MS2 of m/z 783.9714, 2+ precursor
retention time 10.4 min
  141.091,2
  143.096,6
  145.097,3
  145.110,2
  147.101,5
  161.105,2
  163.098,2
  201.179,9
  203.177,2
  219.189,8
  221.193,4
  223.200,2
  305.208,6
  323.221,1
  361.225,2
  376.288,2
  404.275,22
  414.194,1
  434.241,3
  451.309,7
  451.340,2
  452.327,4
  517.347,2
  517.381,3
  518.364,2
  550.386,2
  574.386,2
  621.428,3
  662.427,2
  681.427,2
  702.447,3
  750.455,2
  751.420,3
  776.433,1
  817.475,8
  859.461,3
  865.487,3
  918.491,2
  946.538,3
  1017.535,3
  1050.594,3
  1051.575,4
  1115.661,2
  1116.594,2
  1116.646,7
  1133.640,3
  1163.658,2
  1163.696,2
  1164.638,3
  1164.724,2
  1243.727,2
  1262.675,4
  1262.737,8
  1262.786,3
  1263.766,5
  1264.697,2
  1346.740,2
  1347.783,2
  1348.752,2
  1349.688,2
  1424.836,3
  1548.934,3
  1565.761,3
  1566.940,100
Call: [+304.2054]-VIGQDEAVK[+304.2054] (99%)
Calculated mass: 1565.9238 Da | Bonds covered: 8 of 8 | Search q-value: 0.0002 | Neutral mass: 1565.928 Da | Order not shown by the fragments: none
Matched peaks:
a(1) 376.29
b(1) 404.28
y(1) 451.31
y(2) 550.39
b(3) 574.39
y(3) 621.43
b(4) 702.45
y(4) 750.46
b(5) 817.48
y(5) 865.49
b(7) 1017.54
y(7) 1050.59
y(8) 1163.66

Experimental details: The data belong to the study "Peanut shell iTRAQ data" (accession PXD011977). Sample species: Arachis hypogaea. The sample: run type: fraction series; material: shell; extract: high-pH reversed-phase peptide fraction; itraq channels: mixed treatment conditions. Digestion: trypsin. What were the spectra measured on? TripleTOF 5600.